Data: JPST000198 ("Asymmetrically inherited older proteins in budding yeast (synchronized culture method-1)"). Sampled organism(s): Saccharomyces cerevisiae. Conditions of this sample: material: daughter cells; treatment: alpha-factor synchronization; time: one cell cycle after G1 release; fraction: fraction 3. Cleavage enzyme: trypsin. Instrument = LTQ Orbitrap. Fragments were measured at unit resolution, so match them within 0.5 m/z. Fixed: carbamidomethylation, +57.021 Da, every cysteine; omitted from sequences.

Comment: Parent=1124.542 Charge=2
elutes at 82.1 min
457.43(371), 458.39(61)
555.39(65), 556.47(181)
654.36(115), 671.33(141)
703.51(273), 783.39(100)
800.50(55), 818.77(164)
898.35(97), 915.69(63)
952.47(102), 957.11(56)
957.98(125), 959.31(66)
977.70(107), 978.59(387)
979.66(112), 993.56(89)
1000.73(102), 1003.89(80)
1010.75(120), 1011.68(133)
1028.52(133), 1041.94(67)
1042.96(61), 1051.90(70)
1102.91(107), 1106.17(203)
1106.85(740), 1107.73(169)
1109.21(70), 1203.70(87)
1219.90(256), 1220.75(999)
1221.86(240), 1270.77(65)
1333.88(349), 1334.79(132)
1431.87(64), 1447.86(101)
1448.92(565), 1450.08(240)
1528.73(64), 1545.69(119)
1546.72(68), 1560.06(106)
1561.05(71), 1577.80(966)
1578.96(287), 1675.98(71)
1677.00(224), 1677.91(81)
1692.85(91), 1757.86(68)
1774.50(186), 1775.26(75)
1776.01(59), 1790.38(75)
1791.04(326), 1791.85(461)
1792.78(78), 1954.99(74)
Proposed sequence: WSAINVEDINQCDFVYLR(+6)
Confidence in the match: 0.99
Not ruled out: none
Elemental formula: C94[13C]6H148N26O31S; Theoretical neutral mass: 2247.0726 Da; Share of listed intensity explained: 81%; Cleavages seen: 14 of 17; Protein's organism: Saccharomyces cerevisiae; Neutral mass: 2247.069 Da; Stretches of unproven order: W1-A3, L17-R18
Interpreted peaks:
457.43 → y3
556.47 → y4
703.51 → y5
818.77 → y6
978.59 → y7
1106.85 → y8
1220.75 → y9
1333.88 → y10
1448.92 → y11
1577.80 → y12
1677.00 → y13
1791.04 → y14
952.47 → y15²⁺
671.33 → b6
915.69 → b8
1028.52 → b9
1270.77 → b11
1545.69 → b13
1692.85 → b14
1791.85 → b15
1954.99 → b16
1203.70 → y9-NH3
1431.87 → y11-NH3
555.39 → b5-NH3
654.36 → b6-NH3
783.39 → b7-NH3
898.35 → b8-NH3
1010.75 → b9-H2O
1011.68 → b9-NH3
1528.73 → b13-NH3
1675.98 → b14-NH3
1000.73 → a9
979.66 → y7 isotope
1107.73 → y8 isotope
1221.86 → y9 isotope
1334.79 → y10 isotope
1450.08 → y11 isotope
1546.72 → b13 isotope
1578.96 → y12 isotope
1677.91 → y13 isotope
1792.78 → b15 isotope